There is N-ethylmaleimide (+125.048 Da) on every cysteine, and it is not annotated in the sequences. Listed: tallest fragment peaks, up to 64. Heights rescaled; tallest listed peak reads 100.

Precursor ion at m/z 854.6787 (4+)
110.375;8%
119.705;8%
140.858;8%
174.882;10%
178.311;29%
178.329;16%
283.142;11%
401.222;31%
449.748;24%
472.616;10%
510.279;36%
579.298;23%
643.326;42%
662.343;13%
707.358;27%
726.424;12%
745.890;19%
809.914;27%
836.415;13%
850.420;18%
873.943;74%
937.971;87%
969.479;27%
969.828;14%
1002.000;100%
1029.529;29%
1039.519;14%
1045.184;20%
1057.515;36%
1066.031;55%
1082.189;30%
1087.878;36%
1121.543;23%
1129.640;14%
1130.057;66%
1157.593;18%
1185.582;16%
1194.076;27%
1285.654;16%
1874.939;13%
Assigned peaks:
m/z 745.89: y12²⁺
m/z 809.91: y13²⁺
m/z 873.94: y14²⁺
m/z 1874.94: y15
m/z 937.97: y15²⁺
m/z 1002.00: y16²⁺
m/z 1066.03: y17²⁺
m/z 1130.06: y18²⁺
m/z 1194.08: y19²⁺
m/z 969.48: y24³⁺
m/z 1045.18: y26³⁺
m/z 1087.88: y28³⁺
m/z 283.14: b4
m/z 510.28: b6
m/z 401.22: b9²⁺
m/z 449.75: b10²⁺
m/z 1029.53: b11
m/z 1157.59: b12
m/z 579.30: b12²⁺
m/z 1285.65: b13
m/z 643.33: b13²⁺
m/z 707.36: b14²⁺
m/z 1057.52: y17-NH3²⁺
m/z 1121.54: y18-NH3²⁺
m/z 1185.58: y19-NH3²⁺
m/z 850.42: parent-NH3⁴⁺
Shortlist:
1. GPGAARPPPPMQQQQQQQRPPQQMQQQPPR (prob. 85%)
Modified residues: none
Bond coverage: 13 of 29

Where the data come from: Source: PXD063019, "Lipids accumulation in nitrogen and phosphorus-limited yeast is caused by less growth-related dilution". The study covers Yarrowia lipolytica and Rhodotorula toruloides. Experimental condition: strain: IFO0880; material: cells; method: label-free data-dependent acquisition, Orbitrap Fusion Lumos. The sample was digested using trypsin. Fragmentation was done with HCD.